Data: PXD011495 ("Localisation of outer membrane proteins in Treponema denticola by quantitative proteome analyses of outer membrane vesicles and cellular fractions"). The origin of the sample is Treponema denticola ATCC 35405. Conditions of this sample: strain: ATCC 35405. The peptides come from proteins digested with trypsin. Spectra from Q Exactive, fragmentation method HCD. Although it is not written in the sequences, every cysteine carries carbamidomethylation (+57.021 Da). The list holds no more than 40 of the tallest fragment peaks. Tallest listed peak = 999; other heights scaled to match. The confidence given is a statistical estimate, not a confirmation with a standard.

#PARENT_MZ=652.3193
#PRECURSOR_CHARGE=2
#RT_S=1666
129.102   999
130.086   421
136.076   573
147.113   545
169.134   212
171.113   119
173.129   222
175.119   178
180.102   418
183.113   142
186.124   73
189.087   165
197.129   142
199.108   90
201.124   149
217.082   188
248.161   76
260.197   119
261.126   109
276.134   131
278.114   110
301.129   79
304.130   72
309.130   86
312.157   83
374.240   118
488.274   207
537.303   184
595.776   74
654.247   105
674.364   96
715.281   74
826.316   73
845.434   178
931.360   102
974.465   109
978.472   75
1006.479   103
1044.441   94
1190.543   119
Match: ISEEGNHYNIK - confident
Intensity explained: 67% | Bonds covered: 9 of 10 | Protein: YD repeat protein (TDE_1558, Q73MF0) | Protein's organism: Treponema denticola | Precursor neutral mass: 1302.624 Da | Order not shown by the fragments: G5-N6
Annotated peaks:
y1 147.113
y2 260.197
y3 374.240
y4 537.303
y5 674.364
y7 845.434
y8 974.465
y10 1190.543
y10(2+) 595.776
b2 201.124
b9 1044.441
y1-H2O 129.102
y1-NH3 130.086
b2-H2O 183.113
b3-H2O 312.157
a2 173.129
internal SE-CO 189.087
internal SE 217.082
internal YN 278.114
internal HY 301.129
internal GNH 309.130
immonium Y 136.076